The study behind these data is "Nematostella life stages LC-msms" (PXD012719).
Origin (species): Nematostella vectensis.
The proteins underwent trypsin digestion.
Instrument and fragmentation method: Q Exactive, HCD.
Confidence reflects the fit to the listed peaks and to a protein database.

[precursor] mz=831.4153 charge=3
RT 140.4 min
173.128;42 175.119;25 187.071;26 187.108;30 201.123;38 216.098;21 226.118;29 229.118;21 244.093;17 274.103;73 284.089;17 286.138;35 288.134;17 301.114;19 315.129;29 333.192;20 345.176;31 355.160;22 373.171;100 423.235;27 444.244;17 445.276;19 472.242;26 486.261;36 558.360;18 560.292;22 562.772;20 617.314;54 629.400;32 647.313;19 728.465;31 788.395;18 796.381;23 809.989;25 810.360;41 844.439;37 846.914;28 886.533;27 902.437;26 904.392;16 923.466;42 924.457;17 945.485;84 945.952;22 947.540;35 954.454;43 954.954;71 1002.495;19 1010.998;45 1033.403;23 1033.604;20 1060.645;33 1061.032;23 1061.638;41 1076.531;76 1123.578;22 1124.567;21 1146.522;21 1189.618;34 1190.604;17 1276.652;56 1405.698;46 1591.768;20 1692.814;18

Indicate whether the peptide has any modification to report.
No, nothing to report.

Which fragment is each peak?
175.119 [y1 +R], 423.235 [y3 +TF], 560.292 [y4 +H], 617.314 [y5 +G], 844.439 [y7 +NL], 945.485 [y8 +T], 1076.531 [y9 +M], 1189.618 [y10 +L], 1276.652 [y11 +S], 1405.698 [y12 +E], 1591.768 [y13 +W], 796.381 [y13 2+], 1692.814 [y14 +T], 846.914 [y14 2+], 954.454 [y16 2+ +SQ], 1010.998 [y17 2+ +L], 187.108 [b2 +VS], 373.171 [b4 +GE], 472.242 [b5 +V], 902.437 [y15-NH3 2+], 945.952 [y16-NH3 2+], 1002.495 [y17-NH3 2+], 226.118 [b3-H2O], 355.160 [b4-H2O], 345.176 [a4], 444.244 [a5], 173.128 [internal LS-CO], 187.071 [internal GE], 201.123 [internal LS], 216.098 [internal SQ], 229.118 [internal EV], 274.103 [internal SGE], 286.138 [internal GEV], 288.134 [internal TW], 954.954 [y16 2+ isotope]

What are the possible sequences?
VSGEVLSQTWESLMTNLGHTFR
Probability: 99%

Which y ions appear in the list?
y1, y3, y4, y5, y7, y8, y9, y10, y11, y12, y13, y14, y16 and y17.

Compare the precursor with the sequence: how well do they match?
With a calculated m/z of 831.4128, the error comes to +3.0 ppm.

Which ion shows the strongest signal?
The ion at m/z 373.171 is b4, corresponding to the first 4 residues (VSGE), charge 1+.